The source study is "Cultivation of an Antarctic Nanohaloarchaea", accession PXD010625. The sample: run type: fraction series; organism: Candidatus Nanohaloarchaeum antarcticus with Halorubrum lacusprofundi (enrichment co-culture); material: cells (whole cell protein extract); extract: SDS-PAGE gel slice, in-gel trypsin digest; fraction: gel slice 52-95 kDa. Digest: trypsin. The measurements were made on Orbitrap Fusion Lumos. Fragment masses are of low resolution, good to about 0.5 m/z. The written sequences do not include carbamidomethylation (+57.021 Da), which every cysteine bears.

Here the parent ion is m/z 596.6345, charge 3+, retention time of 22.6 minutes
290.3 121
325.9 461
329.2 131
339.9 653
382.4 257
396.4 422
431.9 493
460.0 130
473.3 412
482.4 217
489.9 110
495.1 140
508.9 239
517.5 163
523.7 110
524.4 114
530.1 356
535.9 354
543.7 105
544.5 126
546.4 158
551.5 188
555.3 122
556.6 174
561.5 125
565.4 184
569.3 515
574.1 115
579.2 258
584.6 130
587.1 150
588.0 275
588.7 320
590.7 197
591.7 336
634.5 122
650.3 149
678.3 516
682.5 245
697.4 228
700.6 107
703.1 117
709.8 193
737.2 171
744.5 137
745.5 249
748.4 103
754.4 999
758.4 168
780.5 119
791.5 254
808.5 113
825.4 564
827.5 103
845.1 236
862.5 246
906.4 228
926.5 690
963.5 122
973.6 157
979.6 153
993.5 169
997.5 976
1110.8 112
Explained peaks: y5 = 569.3 | y6 +Q = 697.4 | y7 +G = 754.4 | y8 +A = 825.4 | y9 +T = 926.5 | y10 +A = 997.5 | b5 = 579.2 | b5^2+ = 290.3 | b6 +V = 678.3 | b6^2+ = 339.9 | b7 +I = 791.5 | b7^2+ = 396.4 | b8 +A = 862.5 | b8^2+ = 431.9 | b9 +T = 963.5 | b9^2+ = 482.4 | b11^2+ +AG = 546.4 | b9-18^2+ = 473.3
Hits:
1) HRNGNVIATAGQGYSSR, probability 0.99
Modified residues: none | Chemical formula: C73H118N28O25 | Calculated mass: 1786.8823 Da | Precursor error: -0.3 ppm | Bonds covered: 8 of 16 | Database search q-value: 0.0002 | Residues whose order the peaks leave open: H1-N5, G13-R17